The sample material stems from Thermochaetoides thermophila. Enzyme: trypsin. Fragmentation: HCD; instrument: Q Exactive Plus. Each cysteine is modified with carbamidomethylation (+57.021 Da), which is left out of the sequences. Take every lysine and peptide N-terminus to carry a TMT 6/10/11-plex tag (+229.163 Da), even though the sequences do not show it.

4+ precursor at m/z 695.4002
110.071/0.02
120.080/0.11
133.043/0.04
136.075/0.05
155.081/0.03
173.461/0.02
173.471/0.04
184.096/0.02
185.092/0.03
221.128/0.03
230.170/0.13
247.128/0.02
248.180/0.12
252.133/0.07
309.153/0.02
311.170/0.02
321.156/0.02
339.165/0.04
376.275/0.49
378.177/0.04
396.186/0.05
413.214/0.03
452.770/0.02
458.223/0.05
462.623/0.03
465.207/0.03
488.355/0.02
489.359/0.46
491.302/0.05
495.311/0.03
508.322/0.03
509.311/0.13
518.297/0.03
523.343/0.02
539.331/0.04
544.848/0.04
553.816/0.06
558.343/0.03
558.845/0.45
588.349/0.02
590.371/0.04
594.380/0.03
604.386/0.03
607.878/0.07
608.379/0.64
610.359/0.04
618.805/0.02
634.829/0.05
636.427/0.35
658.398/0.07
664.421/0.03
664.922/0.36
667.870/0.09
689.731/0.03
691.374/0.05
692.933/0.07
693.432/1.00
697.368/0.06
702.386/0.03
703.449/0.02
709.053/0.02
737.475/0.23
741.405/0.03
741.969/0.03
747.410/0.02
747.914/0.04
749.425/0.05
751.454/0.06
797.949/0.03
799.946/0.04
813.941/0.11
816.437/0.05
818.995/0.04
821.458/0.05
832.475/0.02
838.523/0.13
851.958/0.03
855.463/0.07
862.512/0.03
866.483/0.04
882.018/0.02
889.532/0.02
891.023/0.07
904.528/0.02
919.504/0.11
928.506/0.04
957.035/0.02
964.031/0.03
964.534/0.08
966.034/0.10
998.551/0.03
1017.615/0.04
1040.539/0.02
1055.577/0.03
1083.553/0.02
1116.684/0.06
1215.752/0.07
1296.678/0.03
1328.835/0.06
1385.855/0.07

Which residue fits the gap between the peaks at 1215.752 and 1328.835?
Observed 113.083, residue mass 113.084, matched to leucine or isoleucine (L/I).

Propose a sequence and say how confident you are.
KGEMLVVLGPPGSGCTTFLK (near certain)

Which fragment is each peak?
b9++ (693.43), b7++ (608.38), y1 (376.28), y2 (489.36), b6++ (558.85), b8++ (664.92), y3 (636.43), y4 (737.48), b5++ (509.31), y5 (838.52), intact tag (230.17), immonium F (120.08), GPP internal (252.13), b9 (1385.86), b7 (1215.75), b14++ (891.02), b8 (1328.84), b6 (1116.68), y11++ (697.37), PPGSG internal (396.19), immonium C(cam) (133.04), PPGS internal (339.17), b12++ (819.00), b5 (1017.62), y6 (998.55), y10 (1296.68), b13++ (862.51), y7 (1055.58), GP internal (155.08), GPPG internal (309.15), b4++ (452.77), b14-H2O++ (882.02), b4 (904.53)